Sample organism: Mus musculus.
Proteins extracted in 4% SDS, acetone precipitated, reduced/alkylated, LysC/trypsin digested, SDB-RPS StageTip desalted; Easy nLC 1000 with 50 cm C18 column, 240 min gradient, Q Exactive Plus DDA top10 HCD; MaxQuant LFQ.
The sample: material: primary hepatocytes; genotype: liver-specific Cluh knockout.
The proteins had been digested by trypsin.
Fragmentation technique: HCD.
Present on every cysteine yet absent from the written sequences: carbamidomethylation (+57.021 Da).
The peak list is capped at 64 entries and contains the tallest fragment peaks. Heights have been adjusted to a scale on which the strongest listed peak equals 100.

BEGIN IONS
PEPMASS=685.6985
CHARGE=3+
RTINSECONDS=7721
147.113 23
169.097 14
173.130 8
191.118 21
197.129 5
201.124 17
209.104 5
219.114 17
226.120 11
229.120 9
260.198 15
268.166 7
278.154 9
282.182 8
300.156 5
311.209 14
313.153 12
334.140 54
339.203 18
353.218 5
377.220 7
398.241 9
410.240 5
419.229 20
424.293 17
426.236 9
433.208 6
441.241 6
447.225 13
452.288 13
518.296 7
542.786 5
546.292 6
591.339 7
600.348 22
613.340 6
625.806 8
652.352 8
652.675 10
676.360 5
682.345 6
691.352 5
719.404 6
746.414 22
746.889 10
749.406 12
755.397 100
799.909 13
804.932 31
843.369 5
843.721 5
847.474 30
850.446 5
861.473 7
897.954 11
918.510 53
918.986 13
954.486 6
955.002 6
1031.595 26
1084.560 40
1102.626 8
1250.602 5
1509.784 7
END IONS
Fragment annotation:
* 147.113 = y1
* 191.118 = a2
* 197.129 = VP internal
* 201.124 = DI-CO internal
* 219.114 = b2
* 229.120 = DI internal
* 260.198 = y2
* 300.156 = ADI internal
* 313.153 = PTN internal
* 334.140 = b3
* 419.229 = a4
* 426.236 = PTNL internal
* 447.225 = b4
* 518.296 = a5
* 542.786 = y9 2+
* 546.292 = b5
* 600.348 = y5-H2O
* 719.404 = y6
* 746.889 = y13-NH3 2+
* 755.397 = y13 2+
* 804.932 = y14 2+
* 850.446 = y7
* 861.473 = y15 2+
* 918.986 = y16 2+
* 1084.560 = y9
* 1509.784 = y13
Possible sequences:
  FADIVPTNLPHMTSRDIK: 99%
Modifications: none
Molecular formula: C91H147N25O27S
Species: Mus musculus
Probably mixed in: LGPALATGNVVVMK [z=2] - b3 268.166, y2 278.154, b4 339.203, y3 377.220, b5 452.288, y8 847.474, y9 918.510, y10 1031.595, y11 1102.626